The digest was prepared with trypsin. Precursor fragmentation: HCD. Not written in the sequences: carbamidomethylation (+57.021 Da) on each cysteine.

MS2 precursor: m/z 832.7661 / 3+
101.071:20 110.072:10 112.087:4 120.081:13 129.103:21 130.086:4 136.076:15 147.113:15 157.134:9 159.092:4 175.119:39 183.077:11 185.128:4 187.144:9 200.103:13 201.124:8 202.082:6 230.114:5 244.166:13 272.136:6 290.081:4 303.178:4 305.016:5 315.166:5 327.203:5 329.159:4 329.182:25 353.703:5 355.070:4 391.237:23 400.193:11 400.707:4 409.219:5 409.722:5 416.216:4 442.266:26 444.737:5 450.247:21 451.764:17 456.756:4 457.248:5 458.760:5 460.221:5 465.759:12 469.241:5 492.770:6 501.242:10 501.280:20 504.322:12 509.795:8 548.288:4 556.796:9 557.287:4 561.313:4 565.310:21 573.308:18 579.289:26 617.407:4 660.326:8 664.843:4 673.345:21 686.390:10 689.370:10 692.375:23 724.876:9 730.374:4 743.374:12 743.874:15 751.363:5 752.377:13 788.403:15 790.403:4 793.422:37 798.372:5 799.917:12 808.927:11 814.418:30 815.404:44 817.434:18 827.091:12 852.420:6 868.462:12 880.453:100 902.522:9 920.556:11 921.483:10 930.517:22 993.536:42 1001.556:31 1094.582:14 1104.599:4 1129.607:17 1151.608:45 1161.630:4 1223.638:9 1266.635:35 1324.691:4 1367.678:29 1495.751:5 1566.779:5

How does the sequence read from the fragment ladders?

The precursor sits at m/z 832.7661 with charge 3+, so the neutral mass is 2495.276 Da.

y fragments, read from the C-terminus, starting with one water and one proton (19.018):
y1 175.119: +156.101 = R
y2 303.178: +128.059 = Q
y3 450.247: +147.069 = F
y4 579.289: +129.042 = E
y5 692.375: +113.086 = L/I
y6 793.422: +101.047 = T
y7 880.453: +87.031 = S
y8 993.536: +113.083 = L/I
y9 1094.582: +101.046 = T
y10 1151.608: +57.026 = G
y11 1266.635: +115.027 = D
y12 1367.678: +101.043 = T
y13 1495.751: +128.073 = Q
y14 1566.779: +71.028 = A
MH+ - last y ion: 929.50 = a gap that this step does not resolve

Series: b; read from: N-terminus; start: a proton (1.007):
b ion 561.313: +560.306 = a gap that this step does not resolve
b ion 689.370: +128.057 = Q
b ion 817.434: +128.064 = Q
b ion 930.517: +113.083 = L/I
b ion 1001.556: +71.039 = A
b ion 1129.607: +128.051 = Q

These singly charged ions give only part of the sequence: <560.306>QQLAQTDGTLSTLEFQR. I and L are not distinguished.

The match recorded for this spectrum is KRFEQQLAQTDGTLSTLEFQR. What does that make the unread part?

KRFE weighs 560.307, for the gap of 560.306.
The whole peptide comes to 2495.277 Da, against 2495.276 measured.

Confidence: confident
Fragment assignments:
m/z 101.071: imm Q
m/z 112.087: imm R-NH3
m/z 120.081: imm F
m/z 157.134: int LA-CO
m/z 175.119: y1
m/z 185.128: int LA
m/z 200.103: int AQ
m/z 201.124: int LS
m/z 230.114: int QT
m/z 303.178: y2
m/z 400.707: b6-NH3²⁺
m/z 409.219: b6²⁺
m/z 409.722: b6²⁺ 13C
m/z 450.247: y3
m/z 456.756: b7-H2O²⁺
m/z 457.248: b7-NH3²⁺
m/z 465.759: b7²⁺
m/z 492.770: b8-NH3²⁺
m/z 501.280: b8²⁺
m/z 556.796: b9-NH3²⁺
m/z 561.313: b4
m/z 565.310: b9²⁺
m/z 579.289: y4
m/z 664.843: b11-NH3²⁺
m/z 673.345: b11²⁺
m/z 689.370: b5
m/z 692.375: y5
m/z 743.374: b13-H2O²⁺
m/z 743.874: b13-NH3²⁺
m/z 752.377: b13²⁺
m/z 793.422: y6
m/z 799.917: b14-H2O²⁺
m/z 808.927: b14²⁺
m/z 817.434: b6
m/z 827.091: parent-NH3³⁺
m/z 880.453: y7
m/z 902.522: a7
m/z 930.517: b7
m/z 993.536: y8
m/z 1001.556: b8
m/z 1094.582: y9
m/z 1129.607: b9
m/z 1151.608: y10
m/z 1266.635: y11
m/z 1367.678: y12
m/z 1495.751: y13
m/z 1566.779: y14